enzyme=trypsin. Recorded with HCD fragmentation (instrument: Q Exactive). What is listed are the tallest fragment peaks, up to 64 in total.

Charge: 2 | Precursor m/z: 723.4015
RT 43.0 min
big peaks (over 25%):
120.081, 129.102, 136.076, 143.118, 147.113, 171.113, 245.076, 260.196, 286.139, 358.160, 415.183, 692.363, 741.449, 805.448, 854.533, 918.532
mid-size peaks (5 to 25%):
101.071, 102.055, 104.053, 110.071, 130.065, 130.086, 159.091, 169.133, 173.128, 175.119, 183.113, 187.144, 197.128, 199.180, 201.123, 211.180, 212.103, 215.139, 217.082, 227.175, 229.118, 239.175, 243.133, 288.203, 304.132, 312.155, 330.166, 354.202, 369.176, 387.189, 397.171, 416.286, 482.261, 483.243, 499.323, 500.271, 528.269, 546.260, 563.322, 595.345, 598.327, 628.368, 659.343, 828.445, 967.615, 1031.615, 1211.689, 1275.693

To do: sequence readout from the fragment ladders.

Converting the precursor at m/z 723.4015 (2+) to neutral mass gives 1444.788 Da.

For the y series, read from the C-terminus and start from water plus a proton (19.018):
y1 147.113: +128.095 = K
y2 260.196: +113.083 = L/I
y ion 416.286: +156.090 = perhaps R, or G + V (order unknown)
y ion 563.322: +147.036 = M(+15.99)
y ion 692.363: +129.041 = E
y ion 805.448: +113.085 = L/I
y ion 918.532: +113.084 = L/I
y ion 1031.615: +113.083 = L/I
y ion 1275.693: +244.078 = perhaps D + E, or M(+15.99) + P (order unknown)
Subtracting the last y ion from MH+: 170.10 = perhaps A + V, or G + L/I (order unknown)

b-ion ladder, read starting at the N-terminus, from a single proton (1.007):
b2 171.113: +170.106 = perhaps A + V, or G + L/I (order unknown)
b3 286.139: +115.026 = D
b4 415.183: +129.044 = E
b5 528.269: +113.086 = L/I

Reading, N- to C-terminus: <gap 170.106>DELLLEM(ox)<gap 156.090>LK (unresolved stretches are given as masses). Any L could be I.

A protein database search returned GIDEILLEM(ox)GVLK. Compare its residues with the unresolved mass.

GI weighs 170.106, for the gap of 170.106.
GV weighs 156.090, for the gap of 156.090.
The whole peptide comes to 1444.785 Da, against 1444.788 measured.

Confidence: firm, 99%
Ion assignments:
143.118,a2
245.076,DE internal
171.113,b2
286.139,b3
918.532,y8
415.183,b4
854.533,y8-CH4SO
147.113,y1
129.102,y1-H2O
805.448,y7
358.160,IDE internal
692.363,y6
741.449,y7-CH4SO
260.196,y2
215.139,EI-CO internal
130.086,y1-NH3
416.286,y4
563.322,y5
500.271,a5
628.368,y6-CH4SO
217.082,DE-CO internal
387.189,a4
1031.615,y9
499.323,y5-CH4SO
528.269,b5
243.133,EI internal
967.615,y9-CH4SO
201.123,ID-CO internal
229.118,ID internal
199.180,IL-CO internal
102.055,imm E
227.175,IL internal
1211.689,y11-CH4SO
104.053,imm M
397.171,b4-H2O
304.132,M(ox)GV internal
1275.693,y11